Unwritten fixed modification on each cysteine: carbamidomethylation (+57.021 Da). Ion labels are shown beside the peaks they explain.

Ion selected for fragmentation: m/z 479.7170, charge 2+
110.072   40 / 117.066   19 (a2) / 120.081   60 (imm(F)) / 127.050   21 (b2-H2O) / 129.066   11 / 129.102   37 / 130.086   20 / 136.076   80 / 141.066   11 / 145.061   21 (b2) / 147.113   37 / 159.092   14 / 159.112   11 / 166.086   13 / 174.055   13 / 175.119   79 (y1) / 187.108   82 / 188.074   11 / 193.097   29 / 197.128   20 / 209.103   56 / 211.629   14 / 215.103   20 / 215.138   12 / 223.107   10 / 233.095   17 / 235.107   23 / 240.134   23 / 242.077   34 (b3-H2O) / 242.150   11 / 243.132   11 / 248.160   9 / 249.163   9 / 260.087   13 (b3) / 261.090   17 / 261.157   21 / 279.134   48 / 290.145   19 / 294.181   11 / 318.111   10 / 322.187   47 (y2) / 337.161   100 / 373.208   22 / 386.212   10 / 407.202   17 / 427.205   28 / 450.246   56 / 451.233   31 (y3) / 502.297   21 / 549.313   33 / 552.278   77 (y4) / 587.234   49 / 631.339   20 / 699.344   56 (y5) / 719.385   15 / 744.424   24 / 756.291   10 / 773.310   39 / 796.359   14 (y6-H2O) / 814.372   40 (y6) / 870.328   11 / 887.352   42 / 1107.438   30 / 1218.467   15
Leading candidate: GSDFTEFR (prob. 0.99)
Modifications: none
Monoisotopic mass: 957.4192 Da
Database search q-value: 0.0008
Order not shown by the fragments: G1-S2

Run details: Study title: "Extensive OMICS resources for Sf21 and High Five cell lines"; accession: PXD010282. The study covers Spodoptera frugiperda and Trichoplusia ni. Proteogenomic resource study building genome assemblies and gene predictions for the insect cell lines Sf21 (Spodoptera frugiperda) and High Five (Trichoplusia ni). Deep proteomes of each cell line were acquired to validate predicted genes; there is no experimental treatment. Conditions of this sample: strain: Sf21; material: cells; extract: tryptic peptides, high pH reversed-phase prefractionated; method: MaxQuant Andromeda peak list, HCD FTMS. The proteins were cleaved with trypsin. These are deconvoluted peaks, so an ion of higher charge, the precursor included, can appear at its 1+ m/z.